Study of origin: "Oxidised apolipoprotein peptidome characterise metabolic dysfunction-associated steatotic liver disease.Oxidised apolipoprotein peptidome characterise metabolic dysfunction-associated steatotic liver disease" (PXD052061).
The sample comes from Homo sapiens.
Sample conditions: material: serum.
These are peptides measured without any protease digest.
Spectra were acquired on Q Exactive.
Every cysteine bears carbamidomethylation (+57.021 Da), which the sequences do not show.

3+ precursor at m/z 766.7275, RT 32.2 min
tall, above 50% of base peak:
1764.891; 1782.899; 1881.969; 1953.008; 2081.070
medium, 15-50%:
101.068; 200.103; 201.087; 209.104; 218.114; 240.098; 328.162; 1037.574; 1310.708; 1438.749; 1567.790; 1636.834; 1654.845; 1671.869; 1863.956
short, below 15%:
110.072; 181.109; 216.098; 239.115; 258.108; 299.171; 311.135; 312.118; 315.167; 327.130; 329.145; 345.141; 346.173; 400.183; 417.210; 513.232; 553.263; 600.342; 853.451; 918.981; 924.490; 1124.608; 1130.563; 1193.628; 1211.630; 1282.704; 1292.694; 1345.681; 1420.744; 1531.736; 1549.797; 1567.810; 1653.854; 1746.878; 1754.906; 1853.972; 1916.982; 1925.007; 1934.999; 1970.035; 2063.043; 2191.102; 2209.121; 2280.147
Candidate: HATKTAKDALSSVQESQVAQQA, probability 0.99
Mods: none | Calculated monoisotopic mass: 2297.1612 Da | Mass error: -0.2 ppm | Bonds covered: 14 of 21 | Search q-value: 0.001 | Observed mass: 2297.161 Da
Interpreted peaks: 218.114 -> y2, 346.173 -> y3, 417.210 -> y4, 209.104 -> b2, 853.451 -> b8, 924.490 -> b9, 1037.574 -> b10, 1124.608 -> b11, 1211.630 -> b12, 1310.708 -> b13, 1567.810 -> b15, 1654.845 -> b16, 1782.899 -> b17, 1881.969 -> b18, 1953.008 -> b19, 2081.070 -> b20, 2209.121 -> b21, 200.103 -> y2-H2O, 201.087 -> y2-NH3, 328.162 -> y3-H2O, 329.145 -> y3-NH3, 400.183 -> y4-NH3, 1193.628 -> b12-H2O, 1292.694 -> b13-H2O, 1420.744 -> b14-H2O, 1549.797 -> b15-H2O, 1636.834 -> b16-H2O, 1764.891 -> b17-H2O, 1863.956 -> b18-H2O, 1934.999 -> b19-H2O, 2063.043 -> b20-H2O, 2191.102 -> b21-H2O, 181.109 -> a2, 1754.906 -> a17, 1853.972 -> a18, 1925.007 -> a19, 216.098 -> int SQ, 240.098 -> int QE-H2O, 258.108 -> int QE, 299.171 -> int QVA, 315.167 -> int AKD, 327.130 -> int QES-H2O, 345.141 -> int QES, 110.072 -> imm. H